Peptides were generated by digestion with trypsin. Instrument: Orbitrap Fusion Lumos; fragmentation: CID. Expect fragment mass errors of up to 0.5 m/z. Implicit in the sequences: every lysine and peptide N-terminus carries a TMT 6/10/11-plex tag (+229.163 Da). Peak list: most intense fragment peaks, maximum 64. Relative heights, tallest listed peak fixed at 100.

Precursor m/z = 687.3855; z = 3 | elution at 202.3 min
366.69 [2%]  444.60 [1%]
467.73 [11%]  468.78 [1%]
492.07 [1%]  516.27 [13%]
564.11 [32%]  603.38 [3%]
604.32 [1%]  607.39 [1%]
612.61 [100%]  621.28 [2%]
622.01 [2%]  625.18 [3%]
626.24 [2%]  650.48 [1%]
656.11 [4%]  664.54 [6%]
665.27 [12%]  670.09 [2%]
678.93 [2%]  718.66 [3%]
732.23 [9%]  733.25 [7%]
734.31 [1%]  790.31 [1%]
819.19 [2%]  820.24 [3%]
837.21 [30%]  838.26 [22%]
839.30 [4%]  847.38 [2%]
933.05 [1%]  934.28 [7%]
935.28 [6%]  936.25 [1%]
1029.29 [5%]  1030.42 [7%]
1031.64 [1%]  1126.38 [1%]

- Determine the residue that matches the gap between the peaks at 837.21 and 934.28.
  A difference of 97.07 is observed; it matches proline (P), residue mass 97.05.

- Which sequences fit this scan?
  FTFPDPPPLSPPVLGLH (prob. 99%)

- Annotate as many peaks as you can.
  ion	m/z
y7	732.23
y7^2	366.69
y10	1029.29
y11^2	564.11
b3	625.18
b5	837.21
b6	934.28
b6^2	467.73
b7^2	516.27
b9^2	621.28
b10^2	665.27
y12-H2O^2	603.38
b5-NH3	820.24
y12^2 or b9-H2O^2	612.61
b3 M+1	626.24

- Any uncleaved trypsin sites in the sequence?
  None present.

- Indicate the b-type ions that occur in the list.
  b3, b5, b6, b7, b9 and b10.

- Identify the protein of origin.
  ATP-binding cassette sub-family F member 1 (ABCF1, Q8NE71), residues 612 to 628.

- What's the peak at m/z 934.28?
  The peak at m/z 934.28 is the ion b6, which here means the first 6 residues (FTFPDP), charge 1+.